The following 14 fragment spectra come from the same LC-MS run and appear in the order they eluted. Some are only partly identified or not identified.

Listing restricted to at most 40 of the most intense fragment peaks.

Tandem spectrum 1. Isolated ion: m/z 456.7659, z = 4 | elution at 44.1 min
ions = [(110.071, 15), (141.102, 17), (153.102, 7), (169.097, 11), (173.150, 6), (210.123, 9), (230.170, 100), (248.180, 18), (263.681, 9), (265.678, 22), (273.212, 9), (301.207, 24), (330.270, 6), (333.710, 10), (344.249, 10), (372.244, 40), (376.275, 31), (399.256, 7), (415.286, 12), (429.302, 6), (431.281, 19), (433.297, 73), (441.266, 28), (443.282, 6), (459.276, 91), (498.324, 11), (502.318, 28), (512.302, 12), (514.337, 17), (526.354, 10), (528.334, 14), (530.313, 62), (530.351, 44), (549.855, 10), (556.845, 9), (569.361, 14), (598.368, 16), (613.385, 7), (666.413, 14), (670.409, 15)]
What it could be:
- [TMT6plex]-AASAPAK[TMT6plex]GT[Phospho]PGK[TMT6plex] with an M+1 precursor | 0.99
Residues whose order the peaks leave open: P5-K7
Peaks accounted for: y1 +K[TMT6plex] 376.28, y2 +G 433.30, y3 +P 530.35, y3++ 265.68, b1 +[TMT6plex]-A 301.21, b2 +A 372.24, b3 +S 459.28, b4 +A 530.31, b7++ +PAK[TMT6plex] 528.33, b8++ +G 556.85, y2-H2O 415.29, y4-H3PO4 613.39, y5-H3PO4 670.41, y6-H3PO4++ 514.34, y7-H3PO4++ 549.86, b3-H2O 441.27, b4-H2O 512.30, b9-H3PO4++ 598.37, a1 273.21, a2 344.25, a3 431.28, a4 502.32, int(AP-CO) 141.10, int(AP) 169.10, int(AK[TMT6plex]) 429.30, int(PAK[TMT6plex]) 526.35, whole tag 230.17

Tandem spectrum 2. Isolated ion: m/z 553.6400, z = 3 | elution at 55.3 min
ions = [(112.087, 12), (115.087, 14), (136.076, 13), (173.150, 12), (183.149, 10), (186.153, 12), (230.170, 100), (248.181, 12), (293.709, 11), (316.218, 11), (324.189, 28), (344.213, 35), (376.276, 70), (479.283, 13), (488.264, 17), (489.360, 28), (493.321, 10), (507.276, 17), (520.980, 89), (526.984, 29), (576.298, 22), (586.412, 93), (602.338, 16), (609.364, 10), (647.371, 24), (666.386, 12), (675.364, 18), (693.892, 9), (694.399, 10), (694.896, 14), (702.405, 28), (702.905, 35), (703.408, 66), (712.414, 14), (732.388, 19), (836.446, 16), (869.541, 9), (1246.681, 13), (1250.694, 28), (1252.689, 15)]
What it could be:
- [TMT6plex]-NYS[Phospho]VGSRPLK[TMT6plex] | 0.99
Mass error: +1.4 ppm
Residues whose order the peaks leave open: V4-R7
Peaks accounted for: y1 +K[TMT6plex] 376.28, y2 +L 489.36, y3 +P 586.41, y3++ 293.71, y7++ 493.32, b1 +[TMT6plex]-N 344.21, b2 +Y 507.28, y6-NH3 869.54, y9-H3PO4++ 609.36, b3-H3PO4 576.30, b4-H3PO4 675.36, b5-H3PO4 732.39, b7-H3PO4++ 488.26, a1 316.22, a2 479.28, p-H3PO4+++ 520.98, immonium R-NH3 112.09, immonium Y 136.08, whole tag 230.17

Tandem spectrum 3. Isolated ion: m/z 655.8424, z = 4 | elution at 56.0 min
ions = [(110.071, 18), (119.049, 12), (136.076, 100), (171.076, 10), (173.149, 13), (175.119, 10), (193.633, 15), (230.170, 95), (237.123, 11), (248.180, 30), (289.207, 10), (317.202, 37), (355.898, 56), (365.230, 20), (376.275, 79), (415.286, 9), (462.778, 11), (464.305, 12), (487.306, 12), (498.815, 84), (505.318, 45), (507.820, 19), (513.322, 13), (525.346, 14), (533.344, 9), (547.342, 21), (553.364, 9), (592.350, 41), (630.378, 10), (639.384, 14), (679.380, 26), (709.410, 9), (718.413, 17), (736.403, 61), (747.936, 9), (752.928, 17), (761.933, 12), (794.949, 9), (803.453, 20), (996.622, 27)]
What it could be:
- [TMT6plex]-SPVGK[TMT6plex]SPPSTGS[Phospho]TYGSSQ[Deamidated]K[TMT6plex] | 0.90
Mass error: +0.1 ppm
Residues whose order the peaks leave open: P2-V3, G4-K5, P7-Y14
Peaks accounted for: y1 +K[TMT6plex] 376.28, y2 +Q[Deamidated] 505.32, y3 +S 592.35, y4 +S 679.38, y5 +G 736.40, b1 +[TMT6plex]-S 317.20, b3 +PV 513.32, b5++ +GK[TMT6plex] 464.31, b6++ +S 507.82, y2-H2O 487.31, b6-H2O 996.62, b6-H2O++ 498.82, b7-H2O++ 547.34, b9-H2O++ 639.38, b11-H2O++ 718.41, b12-H3PO4++ 761.93, a1 289.21, int(GK[TMT6plex]) 415.29, immonium Y 136.08, whole tag 230.17

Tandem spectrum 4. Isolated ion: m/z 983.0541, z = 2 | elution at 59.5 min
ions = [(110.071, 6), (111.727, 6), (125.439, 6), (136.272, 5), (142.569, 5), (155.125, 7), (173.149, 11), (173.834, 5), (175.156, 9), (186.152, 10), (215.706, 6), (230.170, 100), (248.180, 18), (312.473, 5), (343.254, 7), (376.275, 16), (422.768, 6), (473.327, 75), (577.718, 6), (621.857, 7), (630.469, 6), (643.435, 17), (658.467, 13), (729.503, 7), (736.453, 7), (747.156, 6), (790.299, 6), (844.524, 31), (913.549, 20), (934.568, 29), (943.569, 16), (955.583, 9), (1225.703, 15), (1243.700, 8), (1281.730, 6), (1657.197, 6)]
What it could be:
- [TMT6plex]-AK[TMT6plex]ADS[Phospho]PVN[Deamidated]GLPK[TMT6plex] | 0.85
Mass error: -0.8 ppm
Residues whose order the peaks leave open: A1-K2, S5-N8, G9-L10
Peaks accounted for: y1 +K[TMT6plex] 376.28, y2 +P 473.33, y4 +GL 643.44, b2 +[TMT6plex]-AK[TMT6plex] 658.47, b3 +A 729.50, b4 +D 844.52, b5-H3PO4 913.55, b9-H3PO4 1281.73, a2 630.47, whole tag 230.17

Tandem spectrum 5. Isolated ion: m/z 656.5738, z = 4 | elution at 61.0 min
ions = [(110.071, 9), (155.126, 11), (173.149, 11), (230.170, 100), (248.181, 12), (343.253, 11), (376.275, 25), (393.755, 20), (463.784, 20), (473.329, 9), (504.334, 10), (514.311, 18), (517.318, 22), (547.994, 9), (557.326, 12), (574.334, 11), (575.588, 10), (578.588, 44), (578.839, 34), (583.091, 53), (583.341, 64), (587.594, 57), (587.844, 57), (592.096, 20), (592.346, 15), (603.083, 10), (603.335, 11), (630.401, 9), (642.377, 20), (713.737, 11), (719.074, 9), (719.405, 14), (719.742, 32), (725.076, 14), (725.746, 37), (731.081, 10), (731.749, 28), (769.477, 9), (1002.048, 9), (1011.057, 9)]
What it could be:
- [TMT6plex]-LSSLRAS[Phospho]TSK[TMT6plex]S[Phospho]ES[Phospho]SQK[TMT6plex] | 0.20
- [TMT6plex]-LSSLRAS[Phospho]TSK[TMT6plex]SES[Phospho]S[Phospho]QK[TMT6plex] | 0.15
- [TMT6plex]-LSSLRAS[Phospho]TSK[TMT6plex]S[Phospho]ESS[Phospho]QK[TMT6plex] | 0.10
- [TMT6plex]-LSSLRAS[Phospho]TS[Phospho]K[TMT6plex]SES[Phospho]SQK[TMT6plex] | 0.10
Localization is not certain.
Peaks accounted for for the leading candidate: y1 +K[TMT6plex] 376.28, y2 +Q 504.33, b1 +[TMT6plex]-L 343.25, b3 +SS 517.32, b4 +L 630.40, b5++ +R 393.76, y3-NH3 574.33, b5-NH3 769.48, b7-H3PO4++ 463.78, b8-H3PO4++ 514.31, whole tag 230.17

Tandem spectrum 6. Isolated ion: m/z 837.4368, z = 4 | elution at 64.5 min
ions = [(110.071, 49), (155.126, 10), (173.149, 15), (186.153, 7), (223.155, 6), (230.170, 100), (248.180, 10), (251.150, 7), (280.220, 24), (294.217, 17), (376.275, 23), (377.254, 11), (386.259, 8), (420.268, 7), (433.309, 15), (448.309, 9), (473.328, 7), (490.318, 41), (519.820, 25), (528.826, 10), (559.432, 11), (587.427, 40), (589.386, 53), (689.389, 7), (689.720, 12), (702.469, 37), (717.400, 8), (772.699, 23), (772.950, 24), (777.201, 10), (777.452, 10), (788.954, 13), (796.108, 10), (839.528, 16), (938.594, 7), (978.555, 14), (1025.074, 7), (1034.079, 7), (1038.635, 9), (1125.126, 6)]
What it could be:
- [TMT6plex]-K[TMT6plex]PSGLN[Deamidated]GEAS[Phospho]K[TMT6plex]S[Phospho]QEM[Oxidation]VHLVNK[TMT6plex] | 0.80
Peaks accounted for: y1 +K[TMT6plex] 376.28, y2 +N 490.32, y3 +V 589.39, y4 +L 702.47, y5 +H 839.53, y5++ 420.27, y6 +V 938.59, b1 +[TMT6plex]-K[TMT6plex] 587.43, b1++ 294.22, b3++ +PS 386.26, b6++ +GLN[Deamidated] 528.83, b3-H2O++ 377.25, b6-H2O 1038.64, b6-H2O++ 519.82, a1 559.43, int(HL-CO) 223.16, int(HL) 251.15, immonium H 110.07, whole tag 230.17

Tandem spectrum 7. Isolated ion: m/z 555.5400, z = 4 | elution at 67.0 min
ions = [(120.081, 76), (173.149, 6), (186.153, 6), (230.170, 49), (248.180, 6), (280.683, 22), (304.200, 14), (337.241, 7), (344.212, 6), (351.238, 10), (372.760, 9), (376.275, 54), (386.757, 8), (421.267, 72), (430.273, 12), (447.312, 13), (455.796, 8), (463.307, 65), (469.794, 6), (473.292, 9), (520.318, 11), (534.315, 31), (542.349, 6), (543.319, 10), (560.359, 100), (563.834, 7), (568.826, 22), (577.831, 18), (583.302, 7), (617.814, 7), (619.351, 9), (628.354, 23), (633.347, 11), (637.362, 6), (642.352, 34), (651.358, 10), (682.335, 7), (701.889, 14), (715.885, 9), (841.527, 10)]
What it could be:
- [TMT6plex]-NK[TMT6plex]ASPQ[Deamidated]S[Phospho]EFMPSK[TMT6plex] | 0.75
- [TMT6plex]-NK[TMT6plex]AS[Phospho]PQSEFMPSK[TMT6plex] with an M+1 precursor | 0.15
Peaks accounted for for the leading candidate: y1 +K[TMT6plex] 376.28, y2 +S 463.31, y3 +P 560.36, y3++ 280.68, b1 +[TMT6plex]-N 344.21, b2++ +K[TMT6plex] 351.24, b3++ +A 386.76, b4++ +S 430.27, b6++ +PQ[Deamidated] 543.32, y3-H2O 542.35, b4-H2O 841.53, b4-H2O++ 421.27, b5-H2O++ 469.79, b6-H2O++ 534.32, b7-H3PO4++ 577.83, b7-H2O++ 617.81, b8-H3PO4++ 642.35, b8-H2O++ 682.34, b9-H3PO4++ 715.89, immonium F 120.08, whole tag 230.17

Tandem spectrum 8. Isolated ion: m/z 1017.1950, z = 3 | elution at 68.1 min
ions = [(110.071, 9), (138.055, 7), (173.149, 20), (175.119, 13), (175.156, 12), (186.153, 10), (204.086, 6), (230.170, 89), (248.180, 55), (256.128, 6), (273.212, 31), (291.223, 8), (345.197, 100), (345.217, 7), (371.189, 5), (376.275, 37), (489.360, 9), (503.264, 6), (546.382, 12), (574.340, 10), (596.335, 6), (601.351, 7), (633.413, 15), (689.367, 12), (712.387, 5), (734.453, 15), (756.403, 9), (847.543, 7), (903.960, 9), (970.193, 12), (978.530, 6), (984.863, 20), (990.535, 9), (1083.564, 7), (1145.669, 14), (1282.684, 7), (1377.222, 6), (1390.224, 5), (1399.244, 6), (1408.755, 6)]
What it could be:
- [TMT6plex]-N[Deamidated]TGVSPAS[Phospho]RPSPGTPTSPSNLTSGLK[TMT6plex] | 0.90
Mass error: +3.2 ppm
Residues whose order the peaks leave open: T2-G3, V4-S5, P6-S17, P18-N20
Peaks accounted for: y1 +K[TMT6plex] 376.28, y2 +L 489.36, y3 +G 546.38, y4 +S 633.41, y5 +T 734.45, y6 +L 847.54, y9 +PSN 1145.67, b1 +[TMT6plex]-N[Deamidated] 345.20, b3 +TG 503.26, b5 +VS 689.37, b17-H3PO4++ 903.96, int(SPA) 256.13, whole tag 230.17

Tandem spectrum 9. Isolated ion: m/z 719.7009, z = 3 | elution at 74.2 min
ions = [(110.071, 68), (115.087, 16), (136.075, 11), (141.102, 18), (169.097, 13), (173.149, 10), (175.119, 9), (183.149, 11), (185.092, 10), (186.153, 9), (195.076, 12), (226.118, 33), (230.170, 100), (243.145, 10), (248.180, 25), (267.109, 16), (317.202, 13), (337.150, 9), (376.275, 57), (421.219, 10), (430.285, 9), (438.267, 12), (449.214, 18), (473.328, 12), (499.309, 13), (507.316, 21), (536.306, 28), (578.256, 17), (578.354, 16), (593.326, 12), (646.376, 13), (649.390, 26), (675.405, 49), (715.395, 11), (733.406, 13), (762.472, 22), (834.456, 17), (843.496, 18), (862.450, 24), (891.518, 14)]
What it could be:
- [TMT6plex]-SLS[Phospho]FSEPQQPAPAMK[TMT6plex] with an M+1 precursor | 0.80
- [TMT6plex]-SLSFS[Phospho]EPQQPAPAMK[TMT6plex] with an M+1 precursor | 0.15
Localization is not certain.
Peaks accounted for for the leading candidate: y1 +K[TMT6plex] 376.28, y2 +M 507.32, y3 +A 578.35, y4 +P 675.41, y6 +PA 843.50, b1 +[TMT6plex]-S 317.20, b2 +L 430.29, b3-H3PO4 499.31, b4-H3PO4 646.38, b5-H3PO4 733.41, b6-H3PO4 862.45, whole tag 230.17

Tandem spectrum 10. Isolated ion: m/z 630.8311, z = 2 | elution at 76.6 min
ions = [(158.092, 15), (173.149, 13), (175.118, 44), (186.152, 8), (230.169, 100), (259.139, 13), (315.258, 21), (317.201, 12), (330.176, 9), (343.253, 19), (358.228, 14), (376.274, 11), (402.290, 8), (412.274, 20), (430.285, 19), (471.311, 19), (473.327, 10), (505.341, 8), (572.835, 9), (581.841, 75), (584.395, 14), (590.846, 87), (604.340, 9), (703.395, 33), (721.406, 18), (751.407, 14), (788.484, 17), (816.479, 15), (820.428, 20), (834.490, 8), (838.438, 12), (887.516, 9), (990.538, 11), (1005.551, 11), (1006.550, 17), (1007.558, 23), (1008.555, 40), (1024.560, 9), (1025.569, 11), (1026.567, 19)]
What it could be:
- [TMT6plex]-IS[Phospho]FSGIATR | 0.98
Mass error: -0.1 ppm
Residues whose order the peaks leave open: S4-T8
Peaks accounted for: y1 +R 175.12, y6 604.34, y7 +F 751.41, b1 +[TMT6plex]-I 343.25, y1-NH3 158.09, y2-NH3 259.14, y3-NH3 330.18, y8-H3PO4 820.43, b2-H3PO4 412.27, b5-H3PO4 703.40, b6-H3PO4 816.48, b7-H3PO4 887.52, a1 315.26, p-H3PO4++ 581.84, whole tag 230.17

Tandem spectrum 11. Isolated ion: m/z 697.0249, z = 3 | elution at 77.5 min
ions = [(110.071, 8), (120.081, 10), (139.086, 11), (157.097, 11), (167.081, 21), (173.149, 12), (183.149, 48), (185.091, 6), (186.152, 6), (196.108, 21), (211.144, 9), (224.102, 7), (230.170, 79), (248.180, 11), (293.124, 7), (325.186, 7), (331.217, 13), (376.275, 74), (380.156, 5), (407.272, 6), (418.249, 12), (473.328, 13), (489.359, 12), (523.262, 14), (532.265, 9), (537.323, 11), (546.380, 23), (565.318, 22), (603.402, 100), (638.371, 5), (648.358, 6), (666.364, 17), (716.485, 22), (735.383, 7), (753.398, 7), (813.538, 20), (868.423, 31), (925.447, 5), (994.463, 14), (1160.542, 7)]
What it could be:
- [TMT6plex]-TSFTSDGS[Phospho]PSPLGGIK[TMT6plex] | 0.75
- [TMT6plex]-TSFTSDGSPS[Phospho]PLGGIK[TMT6plex] | 0.25
Localization is not certain.
Peaks accounted for for the leading candidate: y1 +K[TMT6plex] 376.28, y2 +I 489.36, y3 +G 546.38, y4 +G 603.40, y5 +L 716.49, y6 +P 813.54, y6++ 407.27, b1 +[TMT6plex]-T 331.22, b2 +S 418.25, b3 +F 565.32, b4 +T 666.36, b5 +S 753.40, b6 +D 868.42, b7 +G 925.45, b4-H2O 648.36, b5-H2O 735.38, b8-H3PO4 994.46, a3 537.32, a4 638.37, int(PS-CO) 157.10, int(PS-H2O) 167.08, int(PL-CO) 183.15, int(PS) 185.09, int(PL) 211.14, int(PLGG) 325.19, immonium F 120.08, whole tag 230.17

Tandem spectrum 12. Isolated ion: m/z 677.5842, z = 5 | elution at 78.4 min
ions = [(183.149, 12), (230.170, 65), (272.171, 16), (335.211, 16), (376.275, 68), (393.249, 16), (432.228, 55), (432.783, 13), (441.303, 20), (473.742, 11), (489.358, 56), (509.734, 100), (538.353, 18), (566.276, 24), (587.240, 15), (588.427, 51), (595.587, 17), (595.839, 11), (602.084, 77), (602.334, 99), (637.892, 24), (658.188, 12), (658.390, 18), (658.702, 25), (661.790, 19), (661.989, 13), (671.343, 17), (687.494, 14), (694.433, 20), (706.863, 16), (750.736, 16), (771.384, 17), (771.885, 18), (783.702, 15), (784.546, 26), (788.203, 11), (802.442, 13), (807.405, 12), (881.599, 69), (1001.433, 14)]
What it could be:
- [TMT6plex]-SN[Deamidated]GREQDLPLAEAVRPK[TMT6plex]T[Phospho]PPVVIK[TMT6plex] with an M+1 precursor | 0.85
Residues whose order the peaks leave open: S1-N2, G3-T18
Peaks accounted for: y1 +K[TMT6plex] 376.28, y2 +I 489.36, y3 +V 588.43, y4 +V 687.49, y5 +P 784.55, y6 +P 881.60, y6++ 441.30, b2 +[TMT6plex]-SN[Deamidated] 432.23, int(PPVV) 393.25, whole tag 230.17

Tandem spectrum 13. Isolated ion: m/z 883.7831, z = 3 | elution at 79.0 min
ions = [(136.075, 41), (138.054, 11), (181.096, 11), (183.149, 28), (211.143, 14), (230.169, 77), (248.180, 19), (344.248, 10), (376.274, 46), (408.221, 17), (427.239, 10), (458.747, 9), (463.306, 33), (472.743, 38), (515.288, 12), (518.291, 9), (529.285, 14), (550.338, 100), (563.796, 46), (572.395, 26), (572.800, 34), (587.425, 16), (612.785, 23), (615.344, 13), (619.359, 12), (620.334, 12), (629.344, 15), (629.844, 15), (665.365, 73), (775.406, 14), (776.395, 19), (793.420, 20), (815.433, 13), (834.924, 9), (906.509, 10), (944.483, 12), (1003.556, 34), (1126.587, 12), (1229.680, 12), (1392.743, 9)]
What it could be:
- [TMT6plex]-RLS[Phospho]C[Carbamidomethyl]SELSLYQPLQN[Deamidated]SSK[TMT6plex] | 0.90
Mass error: -0.5 ppm
Residues whose order the peaks leave open: R1-Q11
Peaks accounted for: y1 +K[TMT6plex] 376.27, y2 +S 463.31, y3 +S 550.34, y4 +N[Deamidated] 665.37, y5 +Q 793.42, y6 +L 906.51, y7 +P 1003.56, y5-H2O 775.41, y5-NH3 776.40, b5-H3PO4 815.43, b5-H3PO4++ 408.22, b6-H3PO4 944.48, b6-H3PO4++ 472.74, b7-H3PO4++ 529.29, b8-H3PO4++ 572.80, b8-H2O++ 612.79, b9-H3PO4++ 629.34, int(PL-CO) 183.15, int(PL) 211.14, immonium Y 136.08, whole tag 230.17, b9-H3PO4++ M+1 629.84

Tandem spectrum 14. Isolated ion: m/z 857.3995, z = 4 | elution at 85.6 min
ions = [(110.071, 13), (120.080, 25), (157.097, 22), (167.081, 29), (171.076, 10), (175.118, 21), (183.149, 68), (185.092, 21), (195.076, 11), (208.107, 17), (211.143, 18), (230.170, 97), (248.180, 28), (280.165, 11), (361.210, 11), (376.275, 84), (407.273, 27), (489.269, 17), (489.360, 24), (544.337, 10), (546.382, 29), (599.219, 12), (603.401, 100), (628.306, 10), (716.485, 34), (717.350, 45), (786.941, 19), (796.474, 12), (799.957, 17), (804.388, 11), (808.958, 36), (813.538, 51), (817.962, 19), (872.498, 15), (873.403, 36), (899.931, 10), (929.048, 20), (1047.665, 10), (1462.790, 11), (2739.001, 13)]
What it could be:
- [TMT6plex]-MQNNSS[Phospho]PSIS[Phospho]PNTSFTSDGSPSPLGGIK[TMT6plex] with an M+1 precursor | 0.25
- [TMT6plex]-MQNNSS[Phospho]PSISPNTSFTSDGS[Phospho]PSPLGGIK[TMT6plex] with an M+1 precursor | 0.20
- [TMT6plex]-MQNNSS[Phospho]PSISPNTSFTSDGSPS[Phospho]PLGGIK[TMT6plex] with an M+1 precursor | 0.10
- [TMT6plex]-MQNNSS[Phospho]PS[Phospho]ISPNTSFTSDGSPSPLGGIK[TMT6plex] with an M+1 precursor | 0.05
Localization is not certain.
Peaks accounted for for the leading candidate: y1 +K[TMT6plex] 376.28, y2 +I 489.36, y3 +G 546.38, y4 +G 603.40, y5 +L 716.49, y6 +P 813.54, y6++ 407.27, b1 +[TMT6plex]-M 361.21, b2 +Q 489.27, b4 +NN 717.35, b5 +S 804.39, b6-H3PO4 873.40, int(PS-CO) 157.10, int(PS-H2O) 167.08, int(PL-CO) 183.15, int(PS) 185.09, int(PL) 211.14, immonium F 120.08, whole tag 230.17

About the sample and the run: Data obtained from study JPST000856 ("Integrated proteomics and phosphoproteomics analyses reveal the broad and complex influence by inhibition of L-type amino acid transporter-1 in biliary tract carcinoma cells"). This one is from Homo sapiens. Cells treated with JPH203 for 1 day; proteins digested, TMT-labelled, phosphopeptides enriched by immobilized metal affinity chromatography (IMAC) or whole proteome analysed; fractionated; LC-MS/MS on Q Exactive with MS2-based TMT quantitation. Recorded for this sample: strain: HuCCT1; material: biliary tract cancer cells; extract: IMAC phosphopeptide enrichment. The protein sample was treated with trypsin for digestion. Which instrument? Q Exactive.